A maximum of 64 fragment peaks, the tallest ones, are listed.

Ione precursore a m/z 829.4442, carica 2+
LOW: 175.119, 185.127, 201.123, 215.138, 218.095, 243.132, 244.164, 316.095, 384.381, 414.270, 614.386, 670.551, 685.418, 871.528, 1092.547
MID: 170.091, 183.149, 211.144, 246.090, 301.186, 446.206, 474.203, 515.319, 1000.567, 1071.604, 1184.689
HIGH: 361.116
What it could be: {"[+57.0215]-GMDILAESVAVTLGPK": "60%", "GM[+57.0215]DILAESVAVTLGPK": "10%"}
Peaks accounted for for the leading candidate: 185.127 int. LA, 201.123 int. VT, 215.138 int. TL, 218.095 a2, 244.164 y2, 246.090 b2, 301.186 y3, 361.116 b3, 414.270 y4, 446.206 a4, 474.203 b4, 515.319 y5, 614.386 y6, 685.418 y7, 871.528 y9, 1000.567 y10, 1071.604 y11, 1184.689 y12

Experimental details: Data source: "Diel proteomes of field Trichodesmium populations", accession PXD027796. Digestion was done with trypsin. Recorded on Q Exactive HF.